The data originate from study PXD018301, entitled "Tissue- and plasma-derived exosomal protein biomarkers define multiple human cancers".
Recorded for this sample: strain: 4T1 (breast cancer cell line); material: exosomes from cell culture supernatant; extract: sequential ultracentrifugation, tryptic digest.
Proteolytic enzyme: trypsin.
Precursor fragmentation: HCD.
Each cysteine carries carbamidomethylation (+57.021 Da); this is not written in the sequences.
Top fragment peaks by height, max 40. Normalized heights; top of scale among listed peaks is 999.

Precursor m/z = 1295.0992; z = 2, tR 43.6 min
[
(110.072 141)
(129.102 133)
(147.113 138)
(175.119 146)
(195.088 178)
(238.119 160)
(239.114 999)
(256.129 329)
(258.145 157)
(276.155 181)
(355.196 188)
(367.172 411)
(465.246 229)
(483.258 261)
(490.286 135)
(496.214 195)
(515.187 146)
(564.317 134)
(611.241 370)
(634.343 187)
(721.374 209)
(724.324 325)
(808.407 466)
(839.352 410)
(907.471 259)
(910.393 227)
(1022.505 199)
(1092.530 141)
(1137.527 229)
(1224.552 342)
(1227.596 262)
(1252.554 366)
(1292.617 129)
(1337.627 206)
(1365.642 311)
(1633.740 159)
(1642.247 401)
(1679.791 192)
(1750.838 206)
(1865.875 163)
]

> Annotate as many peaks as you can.
147.113 (y1) | 276.155 (y2) | 490.286 (y4) | 634.343 (y6) | 721.374 (y7) | 808.407 (y8) | 907.471 (y9) | 1022.505 (y10) | 1137.527 (y11) | 1252.554 (y12) | 1365.642 (y13) | 1679.791 (y16) | 1750.838 (y17) | 1865.875 (y18) | 239.114 (b2) | 367.172 (b3) | 496.214 (b4) | 611.241 (b5) | 724.324 (b6) | 839.352 (b7) | 910.393 (b8) | 1224.552 (b11) | 1337.627 (b12) | 129.102 (y1-H2O) | 258.145 (y2-H2O) | 110.072 (imm. H)

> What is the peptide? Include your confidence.
THQEDIDASNIIDDDVSSGSTIEK, 99%

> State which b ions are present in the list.
b2, b3, b4, b5, b6, b7, b8, b11 and b12.

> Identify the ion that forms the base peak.
The ion b2 gives the peak at m/z 239.114; it corresponds to the first 2 residues (TH), charge 1+.